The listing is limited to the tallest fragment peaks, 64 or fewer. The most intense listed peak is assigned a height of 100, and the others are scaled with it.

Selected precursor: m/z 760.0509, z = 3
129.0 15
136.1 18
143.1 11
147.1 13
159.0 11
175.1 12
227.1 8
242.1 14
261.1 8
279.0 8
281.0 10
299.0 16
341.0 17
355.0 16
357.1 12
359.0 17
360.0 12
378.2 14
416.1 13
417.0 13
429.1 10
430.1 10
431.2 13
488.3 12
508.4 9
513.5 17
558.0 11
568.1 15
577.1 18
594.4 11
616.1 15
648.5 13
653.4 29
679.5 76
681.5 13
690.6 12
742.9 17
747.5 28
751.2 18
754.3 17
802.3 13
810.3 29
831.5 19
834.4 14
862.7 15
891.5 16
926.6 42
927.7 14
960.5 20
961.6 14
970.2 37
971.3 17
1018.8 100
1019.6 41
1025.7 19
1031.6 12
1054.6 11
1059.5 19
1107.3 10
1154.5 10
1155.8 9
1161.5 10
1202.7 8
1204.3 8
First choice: GAHGIIVVYDVTDQESYANVK
Confidence: very high, 98%
Alternatives: none
Molecular formula: C101H156N26O34 | Explained intensity: 21% | Cleavages seen: 11 of 20 | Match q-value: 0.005 | Source protein: Ras-related protein Rab-1B (Rab1b, Q9D1G1) | Protein's organism: Mus musculus | Measured neutral mass: 2277.131 Da | Order taken from the database: G1-A2, H3-V7, Y9-D10, T12-Q14, N19-V20
Assignments:
129.0 15 b2
136.1 18 imm Y
143.1 11 ?
147.1 13 y1
159.0 11 ?
175.1 12 ?
227.1 8 ?
242.1 14 ?
261.1 8 ?
279.0 8 ?
281.0 10 ?
299.0 16 ?
341.0 17 ?
355.0 16 ?
357.1 12 ?
359.0 17 ?
360.0 12 ?
378.2 14 ?
416.1 13 ?
417.0 13 ?
429.1 10 ?
430.1 10 ?
431.2 13 y4
488.3 12 ?
508.4 9 ?
513.5 17 b10²⁺
558.0 11 ?
568.1 15 ?
577.1 18 ?
594.4 11 y5
616.1 15 ?
648.5 13 b7
653.4 29 ?
679.5 76 ?
681.5 13 y6
690.6 12 ?
742.9 17 ?
747.5 28 b8
751.2 18 ?
754.3 17 parent-H2O³⁺
802.3 13 ?
810.3 29 y7
831.5 19 ?
834.4 14 ?
862.7 15 ?
891.5 16 ?
926.6 42 ?
927.7 14 ?
960.5 20 b18²⁺
961.6 14 ?
970.2 37 ?
971.3 17 ?
1018.8 100 ?
1019.6 41 ?
1025.7 19 b10
1031.6 12 ?
1054.6 11 ?
1059.5 19 ?
1107.3 10 ?
1154.5 10 y10
1155.8 9 ?
1161.5 10 ?
1202.7 8 ?
1204.3 8 ?

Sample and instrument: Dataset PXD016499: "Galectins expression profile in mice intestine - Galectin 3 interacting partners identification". The sample material stems from Mus musculus. Conditions of this sample: strain: C57BL/6; material: jejunum enterocytes. Digestion enzyme: trypsin. Fragmentation mode: HCD. Low-resolution MS/MS; allow 0.5 m/z on fragment masses.